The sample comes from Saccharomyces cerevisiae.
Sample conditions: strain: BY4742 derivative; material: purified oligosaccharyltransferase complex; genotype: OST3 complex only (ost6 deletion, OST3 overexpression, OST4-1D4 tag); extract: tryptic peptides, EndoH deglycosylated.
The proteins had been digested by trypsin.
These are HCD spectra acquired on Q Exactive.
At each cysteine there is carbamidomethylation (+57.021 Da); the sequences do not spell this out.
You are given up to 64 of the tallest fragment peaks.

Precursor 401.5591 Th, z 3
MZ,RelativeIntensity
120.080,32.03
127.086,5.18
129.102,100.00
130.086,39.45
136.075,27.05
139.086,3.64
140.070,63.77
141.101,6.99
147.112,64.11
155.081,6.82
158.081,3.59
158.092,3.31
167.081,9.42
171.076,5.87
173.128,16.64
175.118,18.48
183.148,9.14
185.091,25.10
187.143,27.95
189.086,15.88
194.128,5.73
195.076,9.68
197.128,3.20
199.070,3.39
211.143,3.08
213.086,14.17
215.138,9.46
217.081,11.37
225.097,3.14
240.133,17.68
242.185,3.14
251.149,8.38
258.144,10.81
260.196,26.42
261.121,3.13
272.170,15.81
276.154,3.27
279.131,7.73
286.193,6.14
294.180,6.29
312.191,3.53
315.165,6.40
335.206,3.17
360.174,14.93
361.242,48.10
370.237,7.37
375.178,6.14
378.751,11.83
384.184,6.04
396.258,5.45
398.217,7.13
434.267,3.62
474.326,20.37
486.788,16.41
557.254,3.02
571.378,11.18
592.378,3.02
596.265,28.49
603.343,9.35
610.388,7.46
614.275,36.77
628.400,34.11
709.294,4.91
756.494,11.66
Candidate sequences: {"ETSEKGPITLK": "99%"}
Molecular formula: C52H91N13O19 | Calculated mass: 1201.6554 Da | Error: +0.0 ppm | Share of listed intensity explained: 51% | Bond coverage: 8 of 10 | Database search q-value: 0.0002 | Protein's organism: Saccharomyces cerevisiae | Order not shown by the fragments: E1-T2, S3-E4
Explained peaks: 129.102 y1-H2O, 147.112 y1, 361.242 y3, 130.086 y1-NH3, 614.275 b6-H2O, 628.400 y6, 260.196 y2, 474.326 y4, 486.788 y9 2+, 213.086 b2-H2O, 378.751 y7 2+, 756.494 y7, 571.378 y5, 279.131 b5-H2O 2+, 610.388 y6-H2O, 370.237 y7-NH3 2+, 315.165 internal EKG, 294.180 internal PIT-H2O, 286.193 y5 2+, 396.258 internal KGPI, 434.267 y8-H2O 2+, 312.191 internal PIT, 242.185 y2-H2O, 557.254 b5-H2O